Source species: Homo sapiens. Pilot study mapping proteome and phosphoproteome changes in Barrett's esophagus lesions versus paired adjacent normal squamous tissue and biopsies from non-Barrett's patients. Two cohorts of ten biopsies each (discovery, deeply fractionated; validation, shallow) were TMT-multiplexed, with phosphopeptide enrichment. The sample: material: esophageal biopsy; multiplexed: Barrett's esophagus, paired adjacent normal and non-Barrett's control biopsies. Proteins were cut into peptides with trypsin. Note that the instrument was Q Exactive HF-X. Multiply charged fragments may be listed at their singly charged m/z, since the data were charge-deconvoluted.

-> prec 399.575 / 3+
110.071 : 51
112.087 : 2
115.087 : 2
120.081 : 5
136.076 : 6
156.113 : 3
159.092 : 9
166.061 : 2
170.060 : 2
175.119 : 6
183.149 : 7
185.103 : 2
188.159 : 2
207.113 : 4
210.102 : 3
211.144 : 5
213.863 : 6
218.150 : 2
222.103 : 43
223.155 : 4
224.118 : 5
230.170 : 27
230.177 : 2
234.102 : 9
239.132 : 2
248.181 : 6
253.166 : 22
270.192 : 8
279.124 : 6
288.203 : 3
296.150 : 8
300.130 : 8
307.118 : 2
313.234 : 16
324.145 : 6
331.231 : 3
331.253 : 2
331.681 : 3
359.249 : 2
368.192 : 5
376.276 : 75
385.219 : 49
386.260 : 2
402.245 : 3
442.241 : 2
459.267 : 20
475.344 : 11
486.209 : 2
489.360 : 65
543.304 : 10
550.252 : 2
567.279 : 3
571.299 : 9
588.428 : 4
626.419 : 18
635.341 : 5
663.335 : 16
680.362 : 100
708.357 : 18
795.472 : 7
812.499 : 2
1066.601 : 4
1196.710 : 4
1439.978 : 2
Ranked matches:
* IRDWHLK[TMT6plex] | 98%
Formula: C53[13C]4H90N15[15N]O12
Calculated mass: 1195.7029 Da
Bonds covered: 5 of 6
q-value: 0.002
Protein: Keratin, type I cytoskeletal 13 (KRT13, P13646)
Location: 136-142
Organism: Homo sapiens
Precursor neutral mass: 1195.703 Da
Matched peaks:
y1: 376.276
y2: 489.360
y3: 626.419
y4: 812.499
b2: 270.192
b3: 385.219
b4: 571.299
b5: 708.357
y1-NH3: 359.249
y4-NH3: 795.472
y6-NH3: 1066.601
b2-NH3: 253.166
b3-NH3: 368.192
a4: 543.304
a5: 680.362
parent: 1196.710
int. WH-CO: 296.150
int. WH: 324.145
Imm-H: 110.071
Imm-R-NH3: 112.087
Imm-W: 159.092
intact tag: 230.170